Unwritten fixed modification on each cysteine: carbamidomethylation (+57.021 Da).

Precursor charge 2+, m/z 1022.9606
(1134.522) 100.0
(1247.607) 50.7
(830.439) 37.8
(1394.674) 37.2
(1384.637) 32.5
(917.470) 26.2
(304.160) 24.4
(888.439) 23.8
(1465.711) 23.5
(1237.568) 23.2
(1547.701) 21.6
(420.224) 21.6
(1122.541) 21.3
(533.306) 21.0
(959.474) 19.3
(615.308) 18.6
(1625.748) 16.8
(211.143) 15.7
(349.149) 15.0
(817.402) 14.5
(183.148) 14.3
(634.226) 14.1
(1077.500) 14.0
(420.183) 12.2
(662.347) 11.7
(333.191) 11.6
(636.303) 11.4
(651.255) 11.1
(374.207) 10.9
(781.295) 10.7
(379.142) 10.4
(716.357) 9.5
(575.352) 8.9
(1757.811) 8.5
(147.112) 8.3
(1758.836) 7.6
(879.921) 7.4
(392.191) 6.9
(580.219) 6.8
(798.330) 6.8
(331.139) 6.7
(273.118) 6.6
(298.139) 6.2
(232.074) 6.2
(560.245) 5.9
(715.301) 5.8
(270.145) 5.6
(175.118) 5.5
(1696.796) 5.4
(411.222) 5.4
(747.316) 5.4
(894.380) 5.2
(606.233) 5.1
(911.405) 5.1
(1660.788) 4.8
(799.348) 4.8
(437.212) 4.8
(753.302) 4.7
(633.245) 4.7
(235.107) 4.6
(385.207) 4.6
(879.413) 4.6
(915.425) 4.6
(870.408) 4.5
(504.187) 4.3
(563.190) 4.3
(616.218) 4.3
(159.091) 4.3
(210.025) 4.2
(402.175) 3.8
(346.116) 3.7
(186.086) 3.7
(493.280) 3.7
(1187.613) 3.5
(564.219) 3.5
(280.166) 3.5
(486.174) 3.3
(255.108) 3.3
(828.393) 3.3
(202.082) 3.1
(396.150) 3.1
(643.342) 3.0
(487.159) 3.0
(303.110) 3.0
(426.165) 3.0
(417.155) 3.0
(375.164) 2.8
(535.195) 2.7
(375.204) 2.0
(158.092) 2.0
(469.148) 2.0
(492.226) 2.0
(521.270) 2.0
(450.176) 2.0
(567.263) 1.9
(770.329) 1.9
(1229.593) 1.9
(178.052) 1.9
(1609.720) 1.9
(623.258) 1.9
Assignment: FSNACAFLGCSPAELSWK [0.90]
Formula: C91H133N23O27S2 | Mass error: -5.7 ppm | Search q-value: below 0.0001 | Protein match: Low specificity L-threonine aldolase (ltaE, Q9HTF1) | Species: Pseudomonas aeruginosa
What each peak is: 147.112 (y1) | 158.092 (internal-NA-CO) | 159.091 (immonium W) | 186.086 (internal-NA) | 202.082 (internal-SN) | 232.074 (internal-AC) | 235.107 (b2) | 255.108 (internal-SNA-H2O) | 273.118 (internal-SNA) | 298.139 (internal-PAE) | 303.110 (internal-ACA) | 331.139 (b3-H2O) | 333.191 (y2) | 346.116 (internal-NAC) | 349.149 (b3) | 379.142 (internal-CAF) | 392.191 (a4) | 402.175 (b4-H2O) | 411.222 (internal-PAEL) | 417.155 (internal-NACA) | 420.183 (b4) | 420.224 (y3) | 450.176 (internal-ACAF) | 492.226 (internal-CAFL) | 533.306 (y4) | 563.190 (b5-NH3) | 580.219 (b5) | 615.308 (y11-H2O²⁺) | 623.258 (a6) | 633.245 (b6-H2O) | 634.226 (b6-NH3) | 651.255 (b6) | 662.347 (y5) | 716.357 (y6-NH3) | 770.329 (a7) | 781.295 (b7-NH3) | 798.330 (b7) | 830.439 (y7) | 894.380 (b8-NH3) | 911.405 (b8) | 917.470 (y8) | 1077.500 (y9) | 1134.522 (y10) | 1229.593 (y11-H2O) | 1247.607 (y11) | 1394.674 (y12) | 1465.711 (y13) | 1625.748 (y14)
Probable second peptide in the scan: SSLPLYFDYAATTPVDER (2+, m/z 1023.00): 175.118 (y1) | 304.160 (y2) | 385.207 (b4) | 817.402 (y7) | 888.439 (y8) | 959.474 (y9) | 1122.541 (y10) | 1237.568 (y11) | 1384.637 (y12) | 1547.701 (y13) | 1660.788 (y14)

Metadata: Source organism: Pseudomonas aeruginosa PAO1. The digest was prepared with trypsin. Which instrument? Q Exactive.